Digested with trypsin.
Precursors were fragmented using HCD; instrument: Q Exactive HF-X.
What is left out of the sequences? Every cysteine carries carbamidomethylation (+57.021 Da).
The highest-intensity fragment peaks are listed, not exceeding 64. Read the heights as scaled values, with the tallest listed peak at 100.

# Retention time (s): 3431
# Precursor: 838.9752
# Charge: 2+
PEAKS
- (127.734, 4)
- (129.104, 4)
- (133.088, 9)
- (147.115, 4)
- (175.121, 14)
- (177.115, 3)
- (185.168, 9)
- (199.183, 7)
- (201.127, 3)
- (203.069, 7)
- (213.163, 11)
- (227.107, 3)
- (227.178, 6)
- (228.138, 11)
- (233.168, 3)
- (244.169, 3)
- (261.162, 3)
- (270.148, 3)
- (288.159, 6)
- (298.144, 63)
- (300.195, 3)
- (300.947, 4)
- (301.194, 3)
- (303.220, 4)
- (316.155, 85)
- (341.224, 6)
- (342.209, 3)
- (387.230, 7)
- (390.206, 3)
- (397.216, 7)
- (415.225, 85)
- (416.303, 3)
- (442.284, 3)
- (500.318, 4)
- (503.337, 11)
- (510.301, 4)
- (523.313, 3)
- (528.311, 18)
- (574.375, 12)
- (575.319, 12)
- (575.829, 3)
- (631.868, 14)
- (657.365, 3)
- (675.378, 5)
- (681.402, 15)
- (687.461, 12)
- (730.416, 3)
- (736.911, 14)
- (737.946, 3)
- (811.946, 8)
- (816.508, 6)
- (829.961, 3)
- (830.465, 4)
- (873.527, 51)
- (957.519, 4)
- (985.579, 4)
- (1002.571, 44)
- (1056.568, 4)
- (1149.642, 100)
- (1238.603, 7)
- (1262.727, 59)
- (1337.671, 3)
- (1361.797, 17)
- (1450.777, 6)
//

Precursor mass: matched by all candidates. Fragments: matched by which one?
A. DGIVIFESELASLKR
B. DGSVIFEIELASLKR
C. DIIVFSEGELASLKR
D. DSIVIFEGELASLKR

Pick D, DSIVIFEGELASLKR. Match counts for b and y ions: 6 for A, 6 for B, 10 for C and 20 for D.

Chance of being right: 99%
Explained peaks: 175.121: y(1) +R, 303.220: y(2) +K, 416.303: y(3) +L, 503.337: y(4) +S, 574.375: y(5) +A, 687.461: y(6) +L, 816.508: y(7) +E, 873.527: y(8) +G, 1002.571: y(9) +E, 1149.642: y(10) +F, 575.319: y(10)(2+), 1262.727: y(11) +I, 631.868: y(11)(2+), 1361.797: y(12) +V, 681.402: y(12)(2+), 737.946: y(13)(2+) +I, 203.069: b(2) +DS, 316.155: b(3) +I, 415.225: b(4) +V, 528.311: b(5) +I, 675.378: b(6) +F, 298.144: b(3)-H2O, 397.216: b(4)-H2O, 510.301: b(5)-H2O, 657.365: b(6)-H2O, 288.159: a(3), 387.230: a(4), 500.318: a(5), 830.465: precursor-NH3(2+), 185.168: int. IV-CO, 201.127: int. SI, 213.163: int. IV, 233.168: int. IF-CO, 261.162: int. IF, 300.195: int. SIV, 390.206: int. IFE